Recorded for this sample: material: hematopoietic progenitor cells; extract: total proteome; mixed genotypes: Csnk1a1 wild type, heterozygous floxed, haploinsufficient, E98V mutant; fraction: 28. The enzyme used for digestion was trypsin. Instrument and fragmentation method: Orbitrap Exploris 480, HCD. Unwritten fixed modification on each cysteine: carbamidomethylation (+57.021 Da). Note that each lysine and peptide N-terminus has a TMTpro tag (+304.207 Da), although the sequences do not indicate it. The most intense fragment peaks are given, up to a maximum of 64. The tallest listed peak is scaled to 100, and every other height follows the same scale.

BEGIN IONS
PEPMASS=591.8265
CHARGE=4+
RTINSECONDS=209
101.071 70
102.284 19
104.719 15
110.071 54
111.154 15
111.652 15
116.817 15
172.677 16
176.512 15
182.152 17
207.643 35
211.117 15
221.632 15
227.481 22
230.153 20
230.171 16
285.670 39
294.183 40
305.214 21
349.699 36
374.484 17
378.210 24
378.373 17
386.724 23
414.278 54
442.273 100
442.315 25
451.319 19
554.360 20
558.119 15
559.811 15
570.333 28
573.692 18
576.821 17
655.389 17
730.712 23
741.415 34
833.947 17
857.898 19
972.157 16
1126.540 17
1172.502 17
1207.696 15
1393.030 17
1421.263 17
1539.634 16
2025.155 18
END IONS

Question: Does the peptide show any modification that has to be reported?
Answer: No, none to report.

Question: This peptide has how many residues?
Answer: The peptide has 13 residues.

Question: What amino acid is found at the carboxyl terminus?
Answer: Lysine (K)

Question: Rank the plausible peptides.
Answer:
1) HQQGQGDDSSHKK - 99%

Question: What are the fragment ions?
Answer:
m/z 451.319: y1 +K
m/z 442.315: y2^2+ +K
m/z 554.360: y4^2+ +SH
m/z 655.389: y6^2+ +DS
m/z 741.415: y8^2+ +GD
m/z 833.947: y10^2+ +GQ
m/z 442.273: b1 +H
m/z 570.333: b2 +Q
m/z 285.670: b2^2+
m/z 349.699: b3^2+ +Q
m/z 378.210: b4^2+ +G
m/z 414.278: a1
m/z 101.071: imm. Q
m/z 110.071: imm. H
m/z 305.214: intact tag

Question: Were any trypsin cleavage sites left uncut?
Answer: 1, on the C-terminal side of K12.

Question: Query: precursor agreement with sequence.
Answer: The error is +0.2 ppm relative to the theoretical m/z of 591.8264.

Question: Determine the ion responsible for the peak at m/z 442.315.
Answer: The identity of the m/z 442.315 peak is y2^2+: the last 2 residues (KK), charge 2+.

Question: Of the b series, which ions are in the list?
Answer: b1, b2, b3 and b4.